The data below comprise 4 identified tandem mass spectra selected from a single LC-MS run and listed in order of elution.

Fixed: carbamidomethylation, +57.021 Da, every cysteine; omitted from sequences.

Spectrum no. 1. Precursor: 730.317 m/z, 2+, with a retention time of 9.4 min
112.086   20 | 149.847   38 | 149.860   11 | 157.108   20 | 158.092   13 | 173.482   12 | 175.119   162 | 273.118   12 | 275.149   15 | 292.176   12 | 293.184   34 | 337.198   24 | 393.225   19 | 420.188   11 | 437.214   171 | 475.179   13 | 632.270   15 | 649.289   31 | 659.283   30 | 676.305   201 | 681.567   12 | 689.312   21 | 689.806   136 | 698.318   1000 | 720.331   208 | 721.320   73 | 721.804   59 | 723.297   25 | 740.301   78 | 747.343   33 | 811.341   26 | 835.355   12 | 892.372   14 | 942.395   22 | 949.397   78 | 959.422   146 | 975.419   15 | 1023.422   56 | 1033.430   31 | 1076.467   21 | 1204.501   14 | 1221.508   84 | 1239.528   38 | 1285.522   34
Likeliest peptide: RYTM[+15.9949]GDAPDFDR - almost certain, 99%
Modified residues: oxidation on M4
Peak annotations:
175.119  y1
437.214  y3
649.289  y5
720.331  y6
835.355  y7
892.372  y8
740.301  b6
811.341  b7
1023.422  b9
1285.522  b11
157.108  y1-H2O
158.092  y1-NH3
273.118  y2-NH3
420.188  y3-NH3
632.270  y5-NH3
975.419  y9-CH4SO
1076.467  y10-CH4SO
1239.528  y11-CH4SO
676.305  b6-CH4SO
747.343  b7-CH4SO
959.422  b9-CH4SO
1221.508  b11-CH4SO
292.176  a2
393.225  a3
698.318  parent-CH4SO^2
721.320  parent-H2O^2
721.804  parent-NH3^2
475.179  int. PDFD
112.086  imm R-NH3

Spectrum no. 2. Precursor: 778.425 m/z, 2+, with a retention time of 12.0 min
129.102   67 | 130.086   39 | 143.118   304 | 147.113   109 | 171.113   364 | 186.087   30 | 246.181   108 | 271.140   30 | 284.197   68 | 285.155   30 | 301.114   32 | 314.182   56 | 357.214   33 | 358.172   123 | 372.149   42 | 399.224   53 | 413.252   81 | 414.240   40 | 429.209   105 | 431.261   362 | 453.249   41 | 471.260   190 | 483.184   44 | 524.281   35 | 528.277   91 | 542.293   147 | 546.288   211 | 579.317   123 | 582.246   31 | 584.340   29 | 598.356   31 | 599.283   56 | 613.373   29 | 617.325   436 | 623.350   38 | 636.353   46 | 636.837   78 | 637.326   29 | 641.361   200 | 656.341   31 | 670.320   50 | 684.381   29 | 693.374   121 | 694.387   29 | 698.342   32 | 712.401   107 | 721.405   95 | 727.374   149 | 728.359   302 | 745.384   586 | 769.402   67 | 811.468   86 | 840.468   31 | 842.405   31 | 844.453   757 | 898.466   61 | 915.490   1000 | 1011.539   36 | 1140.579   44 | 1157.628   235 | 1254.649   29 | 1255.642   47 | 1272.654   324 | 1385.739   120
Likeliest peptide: AVLDK[+114.0429]AVQADGQVK - almost certain, 99%
Modified residues: a diglycine remnant of ubiquitin on K5
Peak annotations:
147.113  y1
246.181  y2
431.261  y4
546.288  y5
617.325  y6
745.384  y7
844.453  y8
915.490  y9
1157.628  y10
579.317  y10^2
1272.654  y11
636.837  y11^2
1385.739  y12
693.374  y12^2
171.113  b2
284.197  b3
399.224  b4
641.361  b5
712.401  b6
811.468  b7
129.102  y1-H2O
130.086  y1-NH3
357.214  y3-NH3
413.252  y4-H2O
528.277  y5-H2O
727.374  y7-H2O
728.359  y7-NH3
898.466  y9-NH3
1254.649  y11-H2O
623.350  b5-H2O
694.387  b6-H2O
143.118  a2
186.087  int. GQ
285.155  int. GQV
301.114  int. DGQ
314.182  int. K[+114.0429]A
358.172  int. DK[+114.0429]
372.149  int. QADG
429.209  int. DK[+114.0429]A
471.260  int. LDK[+114.0429]
542.293  int. LDK[+114.0429]A

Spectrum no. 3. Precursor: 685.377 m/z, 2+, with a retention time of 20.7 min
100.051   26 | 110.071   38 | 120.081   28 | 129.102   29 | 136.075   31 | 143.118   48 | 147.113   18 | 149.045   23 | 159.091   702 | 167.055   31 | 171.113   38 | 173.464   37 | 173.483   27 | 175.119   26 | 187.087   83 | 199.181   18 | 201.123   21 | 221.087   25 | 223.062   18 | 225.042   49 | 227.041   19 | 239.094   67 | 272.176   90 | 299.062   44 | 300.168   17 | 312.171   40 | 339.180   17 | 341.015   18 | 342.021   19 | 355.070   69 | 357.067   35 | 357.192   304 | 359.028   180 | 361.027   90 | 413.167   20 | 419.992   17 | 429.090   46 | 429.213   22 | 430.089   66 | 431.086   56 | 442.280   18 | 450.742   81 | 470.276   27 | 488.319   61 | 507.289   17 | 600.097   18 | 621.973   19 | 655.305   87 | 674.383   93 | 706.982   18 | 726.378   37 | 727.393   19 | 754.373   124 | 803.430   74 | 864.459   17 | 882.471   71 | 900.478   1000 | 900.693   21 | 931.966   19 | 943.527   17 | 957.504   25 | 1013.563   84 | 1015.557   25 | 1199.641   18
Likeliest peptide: GLWIPEGEK[+114.0429]VK - almost certain, 99%
Modified residues: a diglycine remnant of ubiquitin on K9
Peak annotations:
147.113  y1
488.319  y3
674.383  y5
803.430  y6
900.478  y7
450.742  y7^2
1013.563  y8
507.289  y8^2
1199.641  y9
171.113  b2
357.192  b3
470.276  b4
129.102  y1-H2O
882.471  y7-H2O
339.180  b3-H2O
143.118  a2
442.280  a4
272.176  int. LW-CO
300.168  int. LW
413.167  int. PEGE
655.305  int. PEGEK[+114.0429]
754.373  int. PEGEK[+114.0429]V
159.091  imm W

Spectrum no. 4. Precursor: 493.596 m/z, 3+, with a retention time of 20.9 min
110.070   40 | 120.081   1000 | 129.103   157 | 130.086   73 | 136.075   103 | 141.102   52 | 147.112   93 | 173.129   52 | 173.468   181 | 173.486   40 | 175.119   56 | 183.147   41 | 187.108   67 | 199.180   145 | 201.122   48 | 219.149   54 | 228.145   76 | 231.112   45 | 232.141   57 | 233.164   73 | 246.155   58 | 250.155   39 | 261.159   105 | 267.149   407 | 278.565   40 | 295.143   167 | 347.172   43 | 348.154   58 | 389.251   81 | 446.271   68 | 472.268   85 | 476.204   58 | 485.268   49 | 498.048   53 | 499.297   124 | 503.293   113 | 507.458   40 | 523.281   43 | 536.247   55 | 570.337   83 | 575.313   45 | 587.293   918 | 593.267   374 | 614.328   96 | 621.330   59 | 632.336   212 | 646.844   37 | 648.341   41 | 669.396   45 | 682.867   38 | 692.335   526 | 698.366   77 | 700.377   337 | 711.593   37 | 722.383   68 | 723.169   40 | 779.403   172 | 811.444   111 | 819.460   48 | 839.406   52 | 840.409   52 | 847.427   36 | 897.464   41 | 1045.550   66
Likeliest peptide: RAPFDLFENK[+114.0429]K - almost certain, 99%
Modified residues: a diglycine remnant of ubiquitin on K10
Peak annotations:
147.112  y1
389.251  y2
503.293  y3
632.336  y4
779.403  y5
228.145  b2
472.268  b4
587.293  b5
700.377  b6
129.103  y1-H2O
130.086  y1-NH3
614.328  y4-H2O
233.164  int. LF-CO
261.159  int. LF
120.081  imm F

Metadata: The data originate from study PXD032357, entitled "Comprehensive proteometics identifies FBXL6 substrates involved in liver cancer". The origin of the sample is Mus musculus. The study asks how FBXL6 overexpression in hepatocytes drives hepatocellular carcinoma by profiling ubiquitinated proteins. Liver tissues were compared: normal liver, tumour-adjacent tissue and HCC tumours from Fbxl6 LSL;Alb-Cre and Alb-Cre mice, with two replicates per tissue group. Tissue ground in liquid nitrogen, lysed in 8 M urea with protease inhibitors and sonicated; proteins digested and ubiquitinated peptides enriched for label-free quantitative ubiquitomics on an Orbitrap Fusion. Recorded for this sample: material: liver tissue; health: hepatocellular carcinoma. Protein digestion was performed with trypsin. Instrument and fragmentation method: Orbitrap Fusion, HCD.